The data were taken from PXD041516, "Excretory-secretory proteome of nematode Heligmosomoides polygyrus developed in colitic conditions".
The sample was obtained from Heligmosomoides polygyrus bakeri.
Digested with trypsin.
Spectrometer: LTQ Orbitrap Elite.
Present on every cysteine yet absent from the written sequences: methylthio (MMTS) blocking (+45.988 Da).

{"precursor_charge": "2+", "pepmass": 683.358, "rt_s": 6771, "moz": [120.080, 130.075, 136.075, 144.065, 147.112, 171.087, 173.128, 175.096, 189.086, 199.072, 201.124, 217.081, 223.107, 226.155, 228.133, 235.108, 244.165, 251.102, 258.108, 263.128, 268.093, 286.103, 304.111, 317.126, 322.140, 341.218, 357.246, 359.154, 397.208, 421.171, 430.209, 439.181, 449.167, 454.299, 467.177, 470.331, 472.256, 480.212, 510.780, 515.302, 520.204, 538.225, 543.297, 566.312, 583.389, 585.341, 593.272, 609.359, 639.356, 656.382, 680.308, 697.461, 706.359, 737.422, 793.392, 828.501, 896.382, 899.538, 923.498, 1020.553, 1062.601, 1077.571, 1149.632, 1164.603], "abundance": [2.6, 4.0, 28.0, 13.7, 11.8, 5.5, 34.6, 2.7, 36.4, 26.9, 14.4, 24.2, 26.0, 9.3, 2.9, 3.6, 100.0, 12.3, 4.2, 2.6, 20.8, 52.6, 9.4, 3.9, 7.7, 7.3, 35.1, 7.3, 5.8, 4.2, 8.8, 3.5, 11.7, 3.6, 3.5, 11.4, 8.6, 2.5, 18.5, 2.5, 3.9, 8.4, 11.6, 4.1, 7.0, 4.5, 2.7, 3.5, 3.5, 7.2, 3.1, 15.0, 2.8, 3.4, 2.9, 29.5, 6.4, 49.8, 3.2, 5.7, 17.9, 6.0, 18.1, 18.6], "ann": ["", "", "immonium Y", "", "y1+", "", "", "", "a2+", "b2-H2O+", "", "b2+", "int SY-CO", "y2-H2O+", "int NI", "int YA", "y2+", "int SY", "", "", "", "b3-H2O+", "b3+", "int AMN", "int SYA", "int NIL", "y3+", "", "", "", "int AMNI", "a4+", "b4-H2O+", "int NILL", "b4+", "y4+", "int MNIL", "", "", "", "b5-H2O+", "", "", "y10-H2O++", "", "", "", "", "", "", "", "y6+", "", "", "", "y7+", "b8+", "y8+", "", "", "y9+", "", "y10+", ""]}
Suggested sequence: DTSYAMNILLPK (99%)
PTMs: none
Bonds covered: 9 of 11
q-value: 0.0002
From protein: SERPIN domain-containing protein (HPBE_LOCUS6112, A0A183FH93)
Protein positions: 185-196
Protein's organism: Heligmosomoides polygyrus